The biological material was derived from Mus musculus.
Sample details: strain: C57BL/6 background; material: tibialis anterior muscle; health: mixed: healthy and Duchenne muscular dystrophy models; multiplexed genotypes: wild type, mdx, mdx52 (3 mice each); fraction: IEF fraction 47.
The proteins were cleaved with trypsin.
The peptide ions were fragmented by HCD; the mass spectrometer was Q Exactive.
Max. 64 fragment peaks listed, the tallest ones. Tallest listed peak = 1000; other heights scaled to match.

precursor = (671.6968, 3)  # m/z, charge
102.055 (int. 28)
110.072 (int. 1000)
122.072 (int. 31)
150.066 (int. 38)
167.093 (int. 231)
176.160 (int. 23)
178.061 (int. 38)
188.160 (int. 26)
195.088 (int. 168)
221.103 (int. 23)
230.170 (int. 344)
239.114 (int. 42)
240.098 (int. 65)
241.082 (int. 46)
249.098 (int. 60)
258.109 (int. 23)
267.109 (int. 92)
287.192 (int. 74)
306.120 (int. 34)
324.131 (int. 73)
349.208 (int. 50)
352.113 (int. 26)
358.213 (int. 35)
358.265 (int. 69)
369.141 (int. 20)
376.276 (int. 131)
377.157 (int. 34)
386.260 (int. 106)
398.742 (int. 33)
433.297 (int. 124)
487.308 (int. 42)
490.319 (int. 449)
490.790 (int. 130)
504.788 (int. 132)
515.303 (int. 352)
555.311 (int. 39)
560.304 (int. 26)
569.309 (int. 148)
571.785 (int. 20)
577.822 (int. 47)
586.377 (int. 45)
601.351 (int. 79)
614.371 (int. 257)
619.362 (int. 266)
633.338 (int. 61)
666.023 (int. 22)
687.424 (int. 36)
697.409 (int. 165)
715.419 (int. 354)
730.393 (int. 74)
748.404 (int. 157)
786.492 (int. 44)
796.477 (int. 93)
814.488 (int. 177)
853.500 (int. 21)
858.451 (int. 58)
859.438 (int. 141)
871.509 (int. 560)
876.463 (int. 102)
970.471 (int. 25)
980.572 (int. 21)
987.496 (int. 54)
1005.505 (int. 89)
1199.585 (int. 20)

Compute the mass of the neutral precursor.
Using (m/z − 1.00728) × 3, the mass is 2012.069 Da.

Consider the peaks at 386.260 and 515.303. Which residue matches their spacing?
The spacing of 129.043 matches glutamate (E), whose residue mass is 129.043.

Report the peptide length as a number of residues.
It contains 15 residues.

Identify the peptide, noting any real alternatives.
[+229.1629]-GVEVTVGHEQEEGGK[+229.1629]
Confidence: 99%

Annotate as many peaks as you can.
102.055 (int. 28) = Imm-E
110.072 (int. 1000) = Imm-H
122.072 (int. 31) = unknown
150.066 (int. 38) = unknown
167.093 (int. 231) = int(GH-CO)
176.160 (int. 23) = unknown
178.061 (int. 38) = unknown
188.160 (int. 26) = unknown
195.088 (int. 168) = int(GH)
221.103 (int. 23) = unknown
230.170 (int. 344) = cleaved tag
239.114 (int. 42) = int(HE-CO)
240.098 (int. 65) = int(EQ-H2O)
241.082 (int. 46) = unknown
249.098 (int. 60) = int(HE-H2O)
258.109 (int. 23) = int(EQ)
267.109 (int. 92) = int(HE)
287.192 (int. 74) = b1
306.120 (int. 34) = int(GHE-H2O)
324.131 (int. 73) = int(GHE)
349.208 (int. 50) = unknown
352.113 (int. 26) = unknown
358.213 (int. 35) = unknown
358.265 (int. 69) = a2
369.141 (int. 20) = unknown
376.276 (int. 131) = y1
377.157 (int. 34) = unknown
386.260 (int. 106) = b2
398.742 (int. 33) = unknown
433.297 (int. 124) = y2
487.308 (int. 42) = a3
490.319 (int. 449) = y3
490.790 (int. 130) = unknown
504.788 (int. 132) = b8++
515.303 (int. 352) = b3
555.311 (int. 39) = unknown
560.304 (int. 26) = b9-H2O++
569.309 (int. 148) = b9++
571.785 (int. 20) = y8++
577.822 (int. 47) = unknown
586.377 (int. 45) = a4
601.351 (int. 79) = y4-H2O
614.371 (int. 257) = b4
619.362 (int. 266) = y4
633.338 (int. 61) = b10++
666.023 (int. 22) = parent-NH3+++
687.424 (int. 36) = a5
697.409 (int. 165) = b5-H2O
715.419 (int. 354) = b5
730.393 (int. 74) = y5-H2O
748.404 (int. 157) = y5
786.492 (int. 44) = a6
796.477 (int. 93) = b6-H2O
814.488 (int. 177) = b6
853.500 (int. 21) = b7-H2O
858.451 (int. 58) = y6-H2O
859.438 (int. 141) = y6-NH3
871.509 (int. 560) = b7
876.463 (int. 102) = y6
970.471 (int. 25) = unknown
980.572 (int. 21) = unknown
987.496 (int. 54) = y7-H2O
1005.505 (int. 89) = y7
1199.585 (int. 20) = y9

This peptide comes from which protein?
Glutamine amidotransferase-like class 1 domain-containing protein 3, mitochondrial (Gatd3, Q9D172), residues 187 to 201; number of other genes with the same peptide: 1.

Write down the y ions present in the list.
y1, y2, y3, y4, y5, y6, y7, y8 and y9.

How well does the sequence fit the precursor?
The m/z calculates to 671.6933, so the error is +5.2 ppm.

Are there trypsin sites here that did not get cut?
Zero missed sites.